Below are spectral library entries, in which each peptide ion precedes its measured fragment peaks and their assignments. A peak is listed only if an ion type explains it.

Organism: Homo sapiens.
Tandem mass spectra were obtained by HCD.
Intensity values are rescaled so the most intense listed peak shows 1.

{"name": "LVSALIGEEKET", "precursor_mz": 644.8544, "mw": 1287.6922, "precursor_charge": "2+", "masses": [102.055,120.066,159.077,185.165,187.071,199.180,213.159,227.175,231.099,240.134,258.144,272.159,282.181,300.193,316.114,353.217,371.229,377.203,385.244,429.197,444.209,456.320,466.304,484.315,506.244,674.297,692.309,787.382,805.393,918.474,989.514,1058.540,1076.548], "heights": [0.08,0.08,0.08,1.00,0.05,0.05,0.45,0.07,0.08,0.24,0.13,0.26,0.07,0.10,0.09,0.16,0.15,0.13,0.26,0.07,0.08,0.07,0.05,0.11,0.10,0.07,0.37,0.06,0.26,0.13,0.06,0.04,0.45], "label": ["y1-H2O","y1","int. SA","a2","int. GE","int. LI-CO","b2","int. LI","y2-H2O","int. EK-H2O","int. EK","int. SAL","b3-H2O","b3","int. GEE","b4-H2O","b4","y3","int. SALI","int. IGEE","int. GEEK","a5","b5-H2O","b5","y4","y6-H2O","y6","y7-H2O","y7","y8","y9","y10-H2O","y10"]}
Reliability: 99%

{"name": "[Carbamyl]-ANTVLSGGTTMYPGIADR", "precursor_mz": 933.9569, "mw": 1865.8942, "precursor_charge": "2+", "masses": [136.075,173.129,175.119,201.123,229.093,312.130,330.140,361.183,411.198,429.209,542.295,611.312,628.341,743.363,791.404,922.440,1023.496,1124.550,1181.557,1238.583,1307.614,1325.615,1420.686,1438.700], "heights": [0.11,0.07,0.39,0.09,0.07,0.84,0.50,0.16,0.91,0.56,0.27,0.10,1.00,0.11,0.51,0.18,0.25,0.17,0.23,0.61,0.11,0.75,0.12,0.78], "label": ["immonium Y","int. TV-CO","y1","int. TV","b2","b3-H2O","b3","y3","b4-H2O","b4","b5","b6-H2O","y6","b8","y7","y8","y9","y10","y11","y12","y13-H2O","y13","y14-H2O","y14"]}
Reliability: 99%